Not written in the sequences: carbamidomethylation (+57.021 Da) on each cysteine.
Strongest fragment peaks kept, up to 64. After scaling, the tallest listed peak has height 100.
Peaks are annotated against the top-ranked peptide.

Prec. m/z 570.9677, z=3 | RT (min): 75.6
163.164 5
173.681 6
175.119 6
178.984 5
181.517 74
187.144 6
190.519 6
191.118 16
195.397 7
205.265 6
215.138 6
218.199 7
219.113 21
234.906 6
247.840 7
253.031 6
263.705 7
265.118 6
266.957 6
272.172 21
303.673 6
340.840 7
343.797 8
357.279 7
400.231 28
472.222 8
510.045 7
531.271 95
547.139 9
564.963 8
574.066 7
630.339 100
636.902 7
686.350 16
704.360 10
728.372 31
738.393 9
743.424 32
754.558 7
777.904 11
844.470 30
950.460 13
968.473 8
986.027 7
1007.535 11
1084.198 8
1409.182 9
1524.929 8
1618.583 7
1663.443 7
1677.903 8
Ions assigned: 175.119 y1, 272.172 y2, 400.231 y3, 531.271 y4, 630.339 y5, 743.424 y6, 844.470 y7, 1007.535 y8, 219.113 b2, 704.360 b7, 968.473 b9, 472.222 b5-H2O, 686.350 b7-H2O, 950.460 b9-H2O, 191.118 a2, 564.963 precursor-H2O+++, 187.144 internal LT-CO, 215.138 internal LT, 265.118 internal TY
Hits:
* FAVGDLTYTLVMQPR (confidence 99%)
Calculated mass: 1709.8811 Da
Explained intensity: 58%
Bonds covered: 9 of 14
Protein: C-type lectin domain-containing protein (CHLRE_06g309951v5, A0A2K3DRP3)
Location: 792-806
Protein's organism: Chlamydomonas reinhardtii
Observed mass: 1709.881 Da
Order not shown by the fragments: F1-A2, V3-T7

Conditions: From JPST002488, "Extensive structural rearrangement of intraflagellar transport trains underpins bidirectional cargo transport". The sample was sourced from Chlamydomonas reinhardtii. The sample: strain: CC-4422 (dhc1b-3, mt+); genotype: dhc1b-3 temperature-sensitive dynein-2 heavy chain mutant; material: cilia; treatment: 34 °C for 10 hours, in situ DSSO cross-linking; medium: Tris-acetate-phosphate (TAP); extract: DSSO cross-linked peptides, size exclusion chromatography fraction; fraction: SEC C4. The protein sample was treated with trypsin for digestion. Acquired on Orbitrap Eclipse.